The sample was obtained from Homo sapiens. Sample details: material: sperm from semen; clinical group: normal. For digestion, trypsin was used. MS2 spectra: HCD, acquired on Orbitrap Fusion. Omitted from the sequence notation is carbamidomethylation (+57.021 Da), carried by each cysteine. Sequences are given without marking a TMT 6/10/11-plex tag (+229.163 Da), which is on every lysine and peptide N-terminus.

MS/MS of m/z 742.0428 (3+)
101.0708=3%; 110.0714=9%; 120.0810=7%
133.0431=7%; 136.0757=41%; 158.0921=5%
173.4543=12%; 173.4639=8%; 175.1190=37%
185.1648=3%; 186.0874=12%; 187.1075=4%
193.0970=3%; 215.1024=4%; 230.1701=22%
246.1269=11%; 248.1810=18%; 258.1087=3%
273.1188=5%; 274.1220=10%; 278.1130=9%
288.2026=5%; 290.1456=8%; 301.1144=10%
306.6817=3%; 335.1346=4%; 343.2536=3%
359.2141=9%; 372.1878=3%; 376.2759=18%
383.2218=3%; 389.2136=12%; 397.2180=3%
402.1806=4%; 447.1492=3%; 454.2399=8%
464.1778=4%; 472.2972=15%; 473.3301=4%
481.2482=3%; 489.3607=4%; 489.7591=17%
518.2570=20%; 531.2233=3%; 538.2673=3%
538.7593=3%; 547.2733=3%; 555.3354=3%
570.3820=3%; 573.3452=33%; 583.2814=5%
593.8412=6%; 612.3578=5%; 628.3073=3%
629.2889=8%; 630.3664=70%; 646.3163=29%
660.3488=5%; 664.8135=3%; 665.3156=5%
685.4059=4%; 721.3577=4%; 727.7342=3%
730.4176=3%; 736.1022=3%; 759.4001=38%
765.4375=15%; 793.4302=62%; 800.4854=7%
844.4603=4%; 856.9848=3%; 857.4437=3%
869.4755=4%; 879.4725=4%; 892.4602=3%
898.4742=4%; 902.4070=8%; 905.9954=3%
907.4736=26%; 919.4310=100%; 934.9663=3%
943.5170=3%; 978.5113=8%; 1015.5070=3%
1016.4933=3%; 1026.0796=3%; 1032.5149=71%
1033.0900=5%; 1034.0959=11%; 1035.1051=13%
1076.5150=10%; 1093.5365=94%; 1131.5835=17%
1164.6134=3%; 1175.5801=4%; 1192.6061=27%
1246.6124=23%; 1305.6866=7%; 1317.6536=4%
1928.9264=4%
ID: ELTGYNADVICLQEVDR
P(correct): 0.99
Modifications: only the fixed ones
Molecular formula: C92[13C]4H155N24[15N]O33S
Mass error: +1.0 ppm
Bond coverage: 16 of 16
From protein: 2',5'-phosphodiesterase 12 (PDE12, Q6L8Q7)
Taxon: Homo sapiens
Precursor neutral mass: 2223.107 Da
Fragment annotation:
* 919.43 = y7
* 1093.54 = b8
* 1032.51 = y8
* 630.37 = b4
* 793.43 = b5
* 136.08 = immonium Y
* 759.40 = y6
* 175.12 = y1
* 573.35 = b3
* 646.32 = y5
* 1192.61 = b9
* 907.47 = b6
* 1246.61 = y10
* 230.17 = cleaved tag
* 518.26 = y4
* 1131.58 = y9
* 472.30 = b2
* 765.44 = a5
* 389.21 = y3
* 186.09 = int(NA)
* 246.13 = int(IC-CO)
* 1076.52 = b8-NH3
* 301.11 = int(NAD)
* 274.12 = int(IC)
* 278.11 = int(YN)
* 359.21 = b1
* 629.29 = y5-NH3
* 902.41 = y7-NH3
* 978.51 = b7
* 290.15 = y2
* 1305.69 = b10
* 133.04 = immonium C(cam)
* 158.09 = y1-NH3
* 273.12 = y2-NH3
* 612.36 = b4-H2O
* 1175.58 = b9-NH3
* 215.10 = int(DV)
* 1317.65 = y11
* 879.47 = a6
* 187.11 = int(DV-CO)
* 402.18 = int(CLQ)
* 335.13 = int(GYN)
* 464.18 = int(YNAD)
* 1164.61 = a9
* 258.11 = int(QE)
* 628.31 = y5-H2O
* 555.34 = b3-H2O
* 372.19 = y3-NH3
* 101.07 = immonium Q
* 531.22 = int(CLQE)